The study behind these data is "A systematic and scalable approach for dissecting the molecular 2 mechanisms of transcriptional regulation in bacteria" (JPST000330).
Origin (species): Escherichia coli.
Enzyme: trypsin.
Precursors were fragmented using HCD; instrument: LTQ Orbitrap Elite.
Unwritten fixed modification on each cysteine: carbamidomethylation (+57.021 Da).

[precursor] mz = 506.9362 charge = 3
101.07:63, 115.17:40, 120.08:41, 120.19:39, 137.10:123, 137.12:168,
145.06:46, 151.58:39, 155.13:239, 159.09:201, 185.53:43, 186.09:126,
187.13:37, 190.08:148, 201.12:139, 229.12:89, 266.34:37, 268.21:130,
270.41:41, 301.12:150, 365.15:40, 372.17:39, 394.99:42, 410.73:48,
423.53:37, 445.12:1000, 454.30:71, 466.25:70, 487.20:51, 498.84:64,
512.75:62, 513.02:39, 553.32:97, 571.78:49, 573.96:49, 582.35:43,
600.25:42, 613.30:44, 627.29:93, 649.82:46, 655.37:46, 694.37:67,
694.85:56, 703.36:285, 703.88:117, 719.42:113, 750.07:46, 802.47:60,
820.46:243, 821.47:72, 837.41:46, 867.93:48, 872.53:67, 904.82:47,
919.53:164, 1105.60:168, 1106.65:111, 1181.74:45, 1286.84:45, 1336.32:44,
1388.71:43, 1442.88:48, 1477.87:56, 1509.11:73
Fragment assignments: {"155.13": "y1 +K[Label:13C(6)15N(2)]", "268.21": "y2 +L", "454.30": "y3 +W", "582.35": "y4 +Q", "719.42": "y5 +H", "820.46": "y6 +T", "410.73": "y6^2", "919.53": "y7 +V", "1105.60": "y8 +W", "553.32": "y8^2", "703.36": "y11^2 +DGQ", "229.12": "b2 +ID", "137.12": "y1-18", "694.37": "y11-18^2", "694.85": "y11-17^2", "201.12": "a2", "301.12": "int. DGQ", "372.17": "int. GQW", "101.07": "imm. Q", "159.09": "imm. W"}
Interpretation: IDGQWVTHQWLK[Label:13C(6)15N(2)]
Estimated probability: 99%
Molecular formula: C65[13C]6H103N17[15N]2O18
Precursor error: -0.2 ppm
Organism: Escherichia coli
Observed mass: 1517.787 Da
Order not fixed by the main ion series: G3-Q4